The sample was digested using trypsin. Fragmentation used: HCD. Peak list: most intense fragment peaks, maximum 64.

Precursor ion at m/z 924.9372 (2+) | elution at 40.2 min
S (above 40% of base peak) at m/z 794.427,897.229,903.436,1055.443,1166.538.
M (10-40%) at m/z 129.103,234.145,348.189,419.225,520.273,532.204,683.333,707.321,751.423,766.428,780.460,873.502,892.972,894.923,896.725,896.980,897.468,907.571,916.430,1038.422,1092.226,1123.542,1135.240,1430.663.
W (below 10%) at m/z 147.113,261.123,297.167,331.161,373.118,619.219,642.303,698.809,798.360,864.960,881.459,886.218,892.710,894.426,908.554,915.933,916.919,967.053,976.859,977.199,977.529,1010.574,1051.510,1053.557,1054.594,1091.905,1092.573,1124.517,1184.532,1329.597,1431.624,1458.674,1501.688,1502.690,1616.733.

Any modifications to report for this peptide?
Yes, it is modified: carbamylation on the N-terminus and carbamidomethylation on C10.

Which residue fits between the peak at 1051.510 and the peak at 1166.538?
The gap equals 115.028 and corresponds to aspartate (D), which has a residue mass of 115.027.

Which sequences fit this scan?
(+43.01)-PRAGQAGLPC(+57.02)DYTANSK (confident, 99%)

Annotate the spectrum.
y1-H2O: 129.103
y1: 147.113
y2: 234.145
b2: 297.167
y3-NH3: 331.161
y3: 348.189
int(PC(+57.02)D): 373.118
y4: 419.225
y5: 520.273
y6: 683.333
b13-NH3²⁺: 707.321
a8: 766.428
b8: 794.427
y7: 798.360
precursor-H2O²⁺: 915.933
precursor-NH3²⁺: 916.430
y9-NH3: 1038.422
b10: 1051.510
y9: 1055.443
b11: 1166.538
b12: 1329.597
b14: 1501.688

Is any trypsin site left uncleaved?
1, namely after R2.